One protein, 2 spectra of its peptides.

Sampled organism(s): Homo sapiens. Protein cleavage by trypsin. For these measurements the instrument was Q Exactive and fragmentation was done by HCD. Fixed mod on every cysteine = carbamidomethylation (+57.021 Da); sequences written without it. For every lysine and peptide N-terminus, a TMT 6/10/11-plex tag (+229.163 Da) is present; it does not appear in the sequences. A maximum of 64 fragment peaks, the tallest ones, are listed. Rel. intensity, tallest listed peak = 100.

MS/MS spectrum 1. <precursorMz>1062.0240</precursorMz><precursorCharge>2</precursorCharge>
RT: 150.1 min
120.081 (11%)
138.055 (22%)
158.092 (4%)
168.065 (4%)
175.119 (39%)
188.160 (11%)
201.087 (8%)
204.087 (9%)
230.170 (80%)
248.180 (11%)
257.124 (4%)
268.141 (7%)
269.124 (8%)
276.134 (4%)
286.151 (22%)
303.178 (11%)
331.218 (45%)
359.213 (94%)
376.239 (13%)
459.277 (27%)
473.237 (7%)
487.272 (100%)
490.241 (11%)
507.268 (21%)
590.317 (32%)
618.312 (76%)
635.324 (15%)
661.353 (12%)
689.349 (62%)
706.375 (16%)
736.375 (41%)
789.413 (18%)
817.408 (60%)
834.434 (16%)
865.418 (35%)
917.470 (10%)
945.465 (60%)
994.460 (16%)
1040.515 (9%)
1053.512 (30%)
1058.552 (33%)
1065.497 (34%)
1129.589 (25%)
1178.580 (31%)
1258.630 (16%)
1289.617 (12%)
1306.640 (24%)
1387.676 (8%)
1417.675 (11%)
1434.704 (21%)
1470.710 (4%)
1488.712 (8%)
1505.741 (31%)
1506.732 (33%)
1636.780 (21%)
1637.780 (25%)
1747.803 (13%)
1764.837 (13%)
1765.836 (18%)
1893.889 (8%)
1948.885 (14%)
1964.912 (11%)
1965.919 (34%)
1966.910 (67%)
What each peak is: [(175.119, "y1 +R"), (303.178, "y2 +Q"), (507.268, "y4 +GF"), (635.324, "y5 +Q"), (736.375, "y6 +T"), (865.418, "y7 +E"), (994.460, "y8 +E"), (1065.497, "y9 +A"), (1178.580, "y10 +L"), (1306.640, "y11 +Q"), (1434.704, "y12 +Q"), (1505.741, "y13 +A"), (1636.780, "y14 +M"), (1764.837, "y15 +Q"), (359.213, "b1 +E"), (487.272, "b2 +Q"), (618.312, "b3 +M"), (689.349, "b4 +A"), (817.408, "b5 +Q"), (945.465, "b6 +Q"), (1058.552, "b7 +L"), (1129.589, "b8 +A"), (1258.630, "b9 +E"), (1387.676, "b10 +E"), (1488.712, "b11 +T"), (158.092, "y1-NH3"), (286.151, "y2-NH3"), (490.241, "y4-NH3"), (1289.617, "y11-NH3"), (1417.675, "y12-NH3"), (1747.803, "y15-NH3"), (1470.710, "b11-H2O"), (331.218, "a1"), (459.277, "a2"), (590.317, "a3"), (661.353, "a4"), (789.413, "a5"), (917.470, "a6"), (1053.512, "precursor-NH3^2"), (201.087, "internal-AE"), (257.124, "internal-QQ"), (276.134, "internal-FQ"), (120.081, "immonium F"), (230.170, "intact tag"), (1506.732, "y13+i"), (1637.780, "y14+i"), (1765.836, "y15+i")]
Best hit: EQMAQQLAEETQGFQR
Match confidence: 99%

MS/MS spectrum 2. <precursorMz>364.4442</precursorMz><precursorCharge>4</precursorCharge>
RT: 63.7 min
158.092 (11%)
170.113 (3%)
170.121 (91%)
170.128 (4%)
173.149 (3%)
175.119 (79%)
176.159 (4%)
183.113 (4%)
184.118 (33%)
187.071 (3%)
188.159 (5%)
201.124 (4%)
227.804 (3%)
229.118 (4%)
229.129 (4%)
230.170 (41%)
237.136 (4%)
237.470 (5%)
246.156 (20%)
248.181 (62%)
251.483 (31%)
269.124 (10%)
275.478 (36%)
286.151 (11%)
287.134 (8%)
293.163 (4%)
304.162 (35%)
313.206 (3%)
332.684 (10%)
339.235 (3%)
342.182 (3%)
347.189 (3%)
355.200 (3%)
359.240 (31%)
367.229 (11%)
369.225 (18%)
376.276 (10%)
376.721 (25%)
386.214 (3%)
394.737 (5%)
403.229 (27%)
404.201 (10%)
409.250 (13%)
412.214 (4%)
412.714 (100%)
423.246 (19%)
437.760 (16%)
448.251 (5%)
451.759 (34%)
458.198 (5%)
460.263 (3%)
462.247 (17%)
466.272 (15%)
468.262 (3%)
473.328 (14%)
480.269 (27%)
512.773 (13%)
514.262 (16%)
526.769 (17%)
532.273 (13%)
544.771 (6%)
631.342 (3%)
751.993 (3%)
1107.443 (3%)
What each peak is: [(175.119, "y1 +R"), (304.162, "y2 +E"), (403.229, "y3 +V"), (532.273, "y4 +E"), (631.342, "y5 +V"), (544.771, "y9^2"), (367.229, "b1 +H"), (184.118, "b1^2"), (355.200, "b4^2 +GER"), (237.136, "b4^3"), (412.714, "b5^2 +D"), (275.478, "b5^3"), (462.247, "b6^2 +V"), (526.769, "b7^2 +E"), (158.092, "y1-NH3"), (286.151, "y2-H2O"), (287.134, "y2-NH3"), (514.262, "y4-H2O"), (404.201, "b5-NH3^2"), (339.235, "a1"), (187.071, "internal-GE"), (201.124, "internal-VE-CO"), (229.118, "internal-VE"), (458.198, "internal-GERD"), (230.170, "intact tag")]
Best hit: HGERDVEVER
Match confidence: 99%

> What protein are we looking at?
Plectin (PLEC, Q15149).